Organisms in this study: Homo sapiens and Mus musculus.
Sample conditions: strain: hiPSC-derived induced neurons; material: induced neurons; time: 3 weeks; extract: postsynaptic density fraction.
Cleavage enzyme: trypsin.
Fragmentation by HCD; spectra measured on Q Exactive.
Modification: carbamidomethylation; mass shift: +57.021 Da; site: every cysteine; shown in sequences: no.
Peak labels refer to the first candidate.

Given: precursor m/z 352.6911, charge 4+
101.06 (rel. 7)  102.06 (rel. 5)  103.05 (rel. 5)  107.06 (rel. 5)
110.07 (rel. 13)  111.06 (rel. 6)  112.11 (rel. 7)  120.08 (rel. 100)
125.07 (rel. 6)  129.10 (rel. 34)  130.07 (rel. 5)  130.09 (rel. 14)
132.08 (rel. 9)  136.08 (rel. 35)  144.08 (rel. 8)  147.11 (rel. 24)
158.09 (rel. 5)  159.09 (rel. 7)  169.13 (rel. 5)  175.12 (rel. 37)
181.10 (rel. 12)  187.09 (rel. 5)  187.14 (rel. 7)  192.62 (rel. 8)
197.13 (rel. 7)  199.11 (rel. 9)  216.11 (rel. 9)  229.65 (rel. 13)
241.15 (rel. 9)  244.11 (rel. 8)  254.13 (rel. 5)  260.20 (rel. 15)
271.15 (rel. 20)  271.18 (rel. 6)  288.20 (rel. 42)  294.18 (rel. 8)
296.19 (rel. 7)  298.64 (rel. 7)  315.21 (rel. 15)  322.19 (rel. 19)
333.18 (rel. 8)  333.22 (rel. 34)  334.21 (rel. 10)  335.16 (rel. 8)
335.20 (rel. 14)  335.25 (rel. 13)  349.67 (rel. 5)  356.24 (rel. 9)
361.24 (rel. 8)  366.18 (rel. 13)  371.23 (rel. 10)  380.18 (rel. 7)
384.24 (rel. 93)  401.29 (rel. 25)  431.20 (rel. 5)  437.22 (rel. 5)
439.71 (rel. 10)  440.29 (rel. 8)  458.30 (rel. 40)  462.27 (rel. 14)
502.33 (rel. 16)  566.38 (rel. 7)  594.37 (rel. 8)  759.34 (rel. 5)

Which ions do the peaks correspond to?
175.12: y1 +R
288.20: y2 +L
401.29: y3 +L
502.33: y4 +T
298.64: b6^2+
759.34: b7 +Y
380.18: b7^2+
158.09: y1-NH3
271.18: y2-NH3
110.07: immonium H
120.08: immonium F
136.08: immonium Y

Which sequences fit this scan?
AKHSGDYFTLLR
Assignment confidence: 99%

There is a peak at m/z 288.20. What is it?
The ion y2 accounts for m/z 288.20: the last 2 residues (LR), charge 1+.

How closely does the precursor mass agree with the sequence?
A theoretical m/z of 352.6899 puts the error at +3.3 ppm.